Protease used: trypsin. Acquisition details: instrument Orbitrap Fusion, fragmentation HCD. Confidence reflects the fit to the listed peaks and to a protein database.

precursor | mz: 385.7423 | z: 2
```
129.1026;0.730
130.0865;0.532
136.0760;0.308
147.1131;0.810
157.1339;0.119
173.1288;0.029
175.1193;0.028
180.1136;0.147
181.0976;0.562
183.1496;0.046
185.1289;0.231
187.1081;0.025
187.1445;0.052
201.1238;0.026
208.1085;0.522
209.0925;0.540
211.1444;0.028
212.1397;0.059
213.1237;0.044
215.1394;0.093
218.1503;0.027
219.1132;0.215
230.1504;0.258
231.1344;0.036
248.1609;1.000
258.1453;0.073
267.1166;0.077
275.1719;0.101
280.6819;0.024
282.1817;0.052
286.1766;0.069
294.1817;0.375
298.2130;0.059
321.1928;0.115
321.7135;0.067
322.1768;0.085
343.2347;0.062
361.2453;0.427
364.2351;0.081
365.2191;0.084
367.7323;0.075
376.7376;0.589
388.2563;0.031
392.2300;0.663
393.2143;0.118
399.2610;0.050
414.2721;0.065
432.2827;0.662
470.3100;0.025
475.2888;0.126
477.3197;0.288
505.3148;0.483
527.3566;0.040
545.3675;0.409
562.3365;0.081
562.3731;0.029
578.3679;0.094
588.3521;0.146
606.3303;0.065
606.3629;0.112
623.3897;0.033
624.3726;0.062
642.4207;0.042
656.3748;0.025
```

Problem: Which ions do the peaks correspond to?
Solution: [(129.1026, "y1-H2O"), (130.0865, "y1-NH3"), (147.1131, "y1"), (157.1339, "int(LA-CO)"), (183.1496, "int(PL-CO)"), (185.1289, "int(LA)"), (187.1445, "int(LT-CO)"), (208.1085, "b2-H2O"), (209.0925, "b2-NH3"), (211.1444, "int(PL)"), (215.1394, "int(LT)"), (230.1504, "y2-H2O"), (231.1344, "y2-NH3"), (248.1609, "y2"), (282.1817, "int(PLA)"), (286.1766, "int(ALT)"), (298.2130, "int(LAL)"), (321.1928, "b3-H2O"), (321.7135, "y6^2"), (322.1768, "b3-NH3"), (343.2347, "y3-H2O"), (361.2453, "y3"), (376.7376, "prec-H2O^2"), (392.2300, "b4-H2O"), (393.2143, "b4-NH3"), (399.2610, "int(LALT)"), (414.2721, "y4-H2O"), (432.2827, "y4"), (505.3148, "b5-H2O"), (527.3566, "y5-H2O"), (545.3675, "y5"), (606.3629, "b6-H2O"), (624.3726, "b6"), (642.4207, "y6")]

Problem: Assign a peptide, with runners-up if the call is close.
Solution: QPLALTK
How sure: 99%